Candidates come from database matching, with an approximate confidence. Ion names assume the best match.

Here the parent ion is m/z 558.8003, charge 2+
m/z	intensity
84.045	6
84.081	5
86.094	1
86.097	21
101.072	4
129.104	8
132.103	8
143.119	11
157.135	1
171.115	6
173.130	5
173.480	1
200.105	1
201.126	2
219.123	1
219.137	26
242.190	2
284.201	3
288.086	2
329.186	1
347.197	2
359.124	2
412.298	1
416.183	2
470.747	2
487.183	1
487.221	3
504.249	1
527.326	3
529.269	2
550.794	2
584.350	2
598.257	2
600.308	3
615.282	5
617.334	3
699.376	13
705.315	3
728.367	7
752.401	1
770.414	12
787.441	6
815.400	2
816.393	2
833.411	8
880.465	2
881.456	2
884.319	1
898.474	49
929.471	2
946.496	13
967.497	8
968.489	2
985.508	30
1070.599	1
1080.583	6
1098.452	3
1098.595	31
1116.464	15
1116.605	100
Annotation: 132.103: y(1) +L; 219.137: y(2) +S; 347.197: y(3) +Q; 705.315: y(7); 833.411: y(8) +K; 946.496: y(9) +L; 171.115: b(2) +GL; 284.201: b(3) +L; 412.298: b(4) +K; 527.326: b(5) +D; 584.350: b(6) +G; 699.376: b(7) +D; 770.414: b(8) +A; 898.474: b(9) +Q; 985.508: b(10) +S; 201.126: y(2)-H2O; 329.186: y(3)-H2O; 815.400: y(8)-H2O; 929.471: y(9)-NH3; 752.401: b(8)-H2O; 880.465: b(9)-H2O; 881.456: b(9)-NH3; 967.497: b(10)-H2O; 968.489: b(10)-NH3; 143.119: a(2); 1116.605: precursor; 200.105: int(AQ); 242.190: int(LK); 288.086: int(DGD); 359.124: int(DGDA); 416.183: int(KDGD); 84.045: imm Q-NH3; 84.081: imm K-NH3; 86.097: imm L/I; 101.072: imm Q
Proposed peptides:
- GLLKDGDAQSL	0.99
Theoretical neutral mass: 1115.5823 Da
Precursor mass error: +3.4 ppm
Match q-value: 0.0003
Protein: Ubiquitin carboxyl-terminal hydrolase 15 (USP15, Q9Y4E8)
Location: 69-79
Organism: Homo sapiens
Measured neutral mass: 1115.586 Da
Stretches of unproven order: G1-L2

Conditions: The material is from Homo sapiens. Experimental condition: run type: fraction series; strain: SK-N-MC expressing HLA-A*02:01; material: cells; health: Ewing sarcoma; treatment: untreated; extract: HLA class I peptides (bb7.2 immunoprecipitation); fraction: 7. Protease digestion: not performed. The peptides were measured on Orbitrap Fusion.